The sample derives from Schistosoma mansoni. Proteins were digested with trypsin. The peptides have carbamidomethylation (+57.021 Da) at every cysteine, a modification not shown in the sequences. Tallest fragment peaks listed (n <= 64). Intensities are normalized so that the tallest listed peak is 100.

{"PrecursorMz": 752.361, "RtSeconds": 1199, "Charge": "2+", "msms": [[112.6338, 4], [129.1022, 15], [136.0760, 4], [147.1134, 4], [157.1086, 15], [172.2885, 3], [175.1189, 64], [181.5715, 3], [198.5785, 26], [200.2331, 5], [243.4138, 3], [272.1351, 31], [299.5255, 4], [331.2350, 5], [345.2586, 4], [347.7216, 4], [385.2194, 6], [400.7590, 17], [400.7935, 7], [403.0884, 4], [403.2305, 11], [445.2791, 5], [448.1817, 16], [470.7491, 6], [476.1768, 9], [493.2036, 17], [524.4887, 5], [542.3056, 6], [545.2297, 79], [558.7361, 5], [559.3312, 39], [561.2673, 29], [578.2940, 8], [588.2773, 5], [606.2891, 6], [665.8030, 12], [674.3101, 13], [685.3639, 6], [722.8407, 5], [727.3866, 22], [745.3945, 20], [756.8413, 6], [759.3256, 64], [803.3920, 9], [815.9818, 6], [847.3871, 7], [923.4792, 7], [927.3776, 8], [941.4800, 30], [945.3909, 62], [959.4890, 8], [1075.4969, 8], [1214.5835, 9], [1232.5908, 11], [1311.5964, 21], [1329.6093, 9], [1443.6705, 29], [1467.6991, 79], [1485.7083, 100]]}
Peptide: RDGTDVDADRVER (0.99)
Explained intensity: 53%
Protein: Caspase-3 (C4Q500)
Protein positions: 76-88
Organism: Schistosoma mansoni
Neutral mass: 1502.707 Da
Residues whose order the peaks leave open: G3-D5, V6-D7, A8-D9, V11-E12
Peak assignments:
mz,ion
175.1189,y1
403.2305,y3
559.3312,y4
745.3945,y6
959.4890,y8
1232.5908,y11
674.3101,y12(2+)
272.1351,b2
545.2297,b5
759.3256,b7
945.3909,b9
1329.6093,b12
157.1086,y1-H2O
385.2194,y3-H2O
542.3056,y4-NH3
727.3866,y6-H2O
941.4800,y8-H2O
1214.5835,y11-H2O
665.8030,y12-NH3(2+)
927.3776,b9-H2O
1311.5964,b12-H2O